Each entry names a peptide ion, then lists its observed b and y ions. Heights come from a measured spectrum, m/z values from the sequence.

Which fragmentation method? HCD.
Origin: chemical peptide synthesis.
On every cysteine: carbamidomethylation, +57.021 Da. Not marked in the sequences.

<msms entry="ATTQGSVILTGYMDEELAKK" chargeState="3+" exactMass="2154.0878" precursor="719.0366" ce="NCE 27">
<mz_values>147.113 173.092 275.208 346.245 482.244 563.776 592.287 642.811 645.320 699.353 717.414 755.895 805.429 832.441 848.945 877.456 941.485 963.482 992.009 1126.545 1183.566 1284.614 1397.698 1510.782</mz_values>
<intensity_values>15 29 5 5 8 6 15 13 8 23 8 26 19 19 23 100 42 27 44 6 26 31 18 3</intensity_values>
<ann>"y1" "b2" "y2" "y3" "y8(2+)" "y9(2+)" "y10(2+)" "y11(2+)" "b7" "y12(2+)" "y6" "y13(2+)" "y14(2+)" "y7" "y15(2+)" "y16(2+)" "y17(2+)" "y8" "y18(2+)" "y9" "y10" "y11" "y12" "y13"</ann>
</msms>

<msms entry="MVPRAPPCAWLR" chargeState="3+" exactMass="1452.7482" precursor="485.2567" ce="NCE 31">
<mz_values>175.119 231.116 288.203 450.231 474.282 545.319 555.307 563.801 612.327 661.861 705.350 802.403 899.456 970.493</mz_values>
<intensity_values>3 6 1 2 3 5 1 1 100 6 2 2 2 3</intensity_values>
<ann>"y1" "b2" "y2" "y7(2+)" "y3" "y4" "b5" "y9(2+)" "y10(2+)" "y11(2+)" "y5" "y6" "y7" "y8"</ann>
</msms>

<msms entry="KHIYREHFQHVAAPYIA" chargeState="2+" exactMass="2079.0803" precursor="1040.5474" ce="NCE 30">
<mz_values>203.139 266.161 366.202 379.245 463.255 534.292 556.293 605.329 620.323 688.852 698.410 704.398 738.386 773.905 809.423 827.452 841.457 857.950 907.970 939.482 964.511 969.515 976.500 996.024 1111.580 1239.638 1376.697 1475.766 1546.803 1617.840</mz_values>
<intensity_values>3 2 2 2 29 9 2 2 5 41 3 1 48 66 100 4 6 9 2 30 7 2 5 26 7 10 4 3 2 2</intensity_values>
<ann>"y2" "b2" "y3" "b3" "y4" "y5" "b8(2+)" "y6" "b9(2+)" "b10(2+)" "b5" "y7" "b11(2+)" "b12(2+)" "b13(2+)" "b6" "y8" "b14(2+)" "y15(2+)" "b15(2+)" "b7" "y9" "y16(2+)" "b16(2+)" "b8" "b9" "b10" "b11" "b12" "b13"</ann>
</msms>

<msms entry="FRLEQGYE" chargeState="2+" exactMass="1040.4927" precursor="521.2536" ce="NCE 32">
<mz_values>148.060 304.177 311.124 337.685 366.195 417.261 546.303 674.362 731.383 894.447</mz_values>
<intensity_values>51 6 16 3 3 2 20 23 100 30</intensity_values>
<ann>"y1" "b2" "y2" "b5(2+)" "b6(2+)" "b3" "b4" "b5" "b6" "b7"</ann>
</msms>

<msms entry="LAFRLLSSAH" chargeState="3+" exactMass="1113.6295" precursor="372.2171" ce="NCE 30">
<mz_values>156.077 185.128 227.114 314.146 392.227 401.178 465.761 488.298 501.280 514.262 601.382 627.346</mz_values>
<intensity_values>100 6 11 4 1 9 23 5 40 2 5 3</intensity_values>
<ann>"y1" "b2" "y2" "y3" "y7(2+)" "y4" "y8(2+)" "b4" "y9(2+)" "y5" "b5" "y6"</ann>
</msms>

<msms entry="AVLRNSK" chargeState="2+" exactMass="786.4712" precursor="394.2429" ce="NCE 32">
<mz_values>147.113 171.113 234.145 309.190 348.188 358.724 440.298 504.289 554.341 617.373 641.373 716.441</mz_values>
<intensity_values>10 17 6 8 4 19 5 15 8 100 7 13</intensity_values>
<ann>"y1" "b2" "y2" "y5(2+)" "y3" "y6(2+)" "b4" "y4" "b5" "y5" "b6" "y6"</ann>
</msms>

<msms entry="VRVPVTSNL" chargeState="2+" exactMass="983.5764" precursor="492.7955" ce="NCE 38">
<mz_values>132.102 226.653 246.145 256.177 326.711 333.177 355.245 452.298 551.366 652.414 739.446 853.489</mz_values>
<intensity_values>34 13 15 39 10 5 57 7 100 24 25 33</intensity_values>
<ann>"y1" "b4(2+)" "y2" "b2" "b6(2+)" "y3" "b3" "b4" "b5" "b6" "b7" "b8"</ann>
</msms>

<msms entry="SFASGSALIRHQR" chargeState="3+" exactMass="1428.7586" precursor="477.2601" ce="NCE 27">
<mz_values>235.108 306.145 490.791 519.302 562.818 598.336 671.871</mz_values>
<intensity_values>12 2 1 9 34 100 2</intensity_values>
<ann>"b2" "b3" "y8(2+)" "y9(2+)" "y10(2+)" "y11(2+)" "y12(2+)"</ann>
</msms>

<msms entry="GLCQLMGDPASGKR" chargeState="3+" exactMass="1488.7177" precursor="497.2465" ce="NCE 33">
<mz_values>171.113 175.119 224.137 303.214 308.182 331.143 360.235 365.696 394.206 447.267 459.202 459.727 516.269 518.305 572.286 580.298 615.357 660.313 730.384 787.406 918.446 1031.530</mz_values>
<intensity_values>13 15 4 1 79 12 8 5 13 34 3 23 18 20 9 3 100 7 6 37 23 10</intensity_values>
<ann>"b2" "y1" "y4(2+)" "y2" "y6(2+)" "b3" "y3" "y7(2+)" "y8(2+)" "y4" "b4" "y9(2+)" "y10(2+)" "y5" "b5" "y11(2+)" "y6" "y12(2+)" "y7" "y8" "y9" "y10"</ann>
</msms>